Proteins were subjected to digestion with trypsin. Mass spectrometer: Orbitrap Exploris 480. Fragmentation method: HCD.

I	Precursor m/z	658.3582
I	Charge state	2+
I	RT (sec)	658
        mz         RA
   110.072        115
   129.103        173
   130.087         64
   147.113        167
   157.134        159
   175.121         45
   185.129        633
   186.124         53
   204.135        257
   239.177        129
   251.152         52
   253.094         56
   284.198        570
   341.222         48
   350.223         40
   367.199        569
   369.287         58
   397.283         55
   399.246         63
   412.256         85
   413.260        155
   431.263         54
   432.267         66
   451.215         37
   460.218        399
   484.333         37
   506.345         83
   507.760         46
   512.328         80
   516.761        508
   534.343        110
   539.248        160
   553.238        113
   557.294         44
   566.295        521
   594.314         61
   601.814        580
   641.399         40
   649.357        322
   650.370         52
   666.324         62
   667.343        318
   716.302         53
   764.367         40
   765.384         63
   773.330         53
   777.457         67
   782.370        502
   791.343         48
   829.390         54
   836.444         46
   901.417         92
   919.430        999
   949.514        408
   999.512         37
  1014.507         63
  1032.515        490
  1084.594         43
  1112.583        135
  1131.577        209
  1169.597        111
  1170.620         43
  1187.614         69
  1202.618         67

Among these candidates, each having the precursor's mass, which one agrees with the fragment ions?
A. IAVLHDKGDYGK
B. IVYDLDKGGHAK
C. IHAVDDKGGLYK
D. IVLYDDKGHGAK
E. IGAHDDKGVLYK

Answer: A (IAVLHDKGDYGK). Count of matched b and y ions: 22 for A, 4 for B, 5 for C, 4 for D and 4 for E.

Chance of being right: 0.99
Interpreted peaks: [(110.072, "immonium H"), (129.103, "y1-H2O"), (130.087, "y1-NH3"), (147.113, "y1"), (157.134, "a2"), (185.129, "b2"), (186.124, "y2-H2O"), (204.135, "y2"), (251.152, "internal LH"), (253.094, "internal HD"), (284.198, "b3"), (367.199, "y3"), (369.287, "a4"), (397.283, "b4"), (451.215, "y8-H2O++"), (460.218, "y8++"), (506.345, "a5"), (507.760, "y9-H2O++"), (516.761, "y9++"), (534.343, "b5"), (539.248, "y5"), (557.294, "y10-H2O++"), (566.295, "y10++"), (601.814, "y11++"), (667.343, "y6"), (764.367, "y7-H2O"), (777.457, "b7"), (782.370, "y7"), (901.417, "y8-H2O"), (919.430, "y8"), (949.514, "b9"), (1014.507, "y9-H2O"), (1032.515, "y9"), (1112.583, "b10"), (1131.577, "y10"), (1169.597, "b11"), (1202.618, "y11")]